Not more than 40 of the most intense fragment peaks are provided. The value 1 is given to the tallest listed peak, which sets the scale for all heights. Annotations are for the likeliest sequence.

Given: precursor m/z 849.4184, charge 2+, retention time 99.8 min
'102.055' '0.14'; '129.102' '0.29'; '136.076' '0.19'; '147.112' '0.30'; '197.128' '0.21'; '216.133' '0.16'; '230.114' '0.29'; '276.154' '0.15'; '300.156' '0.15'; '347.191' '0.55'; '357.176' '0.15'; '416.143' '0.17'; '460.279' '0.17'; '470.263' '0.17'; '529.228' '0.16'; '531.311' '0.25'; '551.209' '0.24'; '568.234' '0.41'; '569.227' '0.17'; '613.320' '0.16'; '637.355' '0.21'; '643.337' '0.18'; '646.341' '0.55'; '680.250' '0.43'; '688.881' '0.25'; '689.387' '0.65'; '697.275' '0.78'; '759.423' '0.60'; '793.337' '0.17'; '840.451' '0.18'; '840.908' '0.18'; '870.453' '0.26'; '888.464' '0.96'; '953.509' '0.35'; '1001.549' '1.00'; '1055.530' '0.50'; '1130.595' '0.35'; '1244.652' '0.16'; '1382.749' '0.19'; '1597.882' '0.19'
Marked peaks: 1001.55 -> y9, 888.46 -> y8, 697.28 -> b6, 759.42 -> y7, 646.34 -> y6, 347.19 -> y3, 680.25 -> b6-NH3, 568.23 -> b5, 1130.60 -> y10, 147.11 -> y1, 129.10 -> y1-H2O, 870.45 -> y8-H2O, 531.31 -> y5, 551.21 -> b5-NH3, 197.13 -> a2, 460.28 -> y4, 793.34 -> b7-NH3, 300.16 -> IDA internal, 276.15 -> y2, 357.18 -> NEL internal, 102.06 -> Imm-E
Peptide call: (-17.03)-QIDNNELEIDALAEK [99%]
Mods: cyclisation to pyroglutamate on the N-terminus; Chemical formula: C72H116N18O29; Monoisotopic mass: 1696.8156 Da; Mass error: +3.9 ppm; Bonds covered: 10 of 14; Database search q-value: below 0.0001; Precursor neutral mass: 1696.822 Da

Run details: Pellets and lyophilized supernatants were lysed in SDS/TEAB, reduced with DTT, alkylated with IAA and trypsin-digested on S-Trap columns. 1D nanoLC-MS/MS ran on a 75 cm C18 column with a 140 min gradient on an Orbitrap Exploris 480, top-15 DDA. Digestion: trypsin. Tandem mass spectra were obtained on Orbitrap Exploris 480 by means of HCD fragmentation.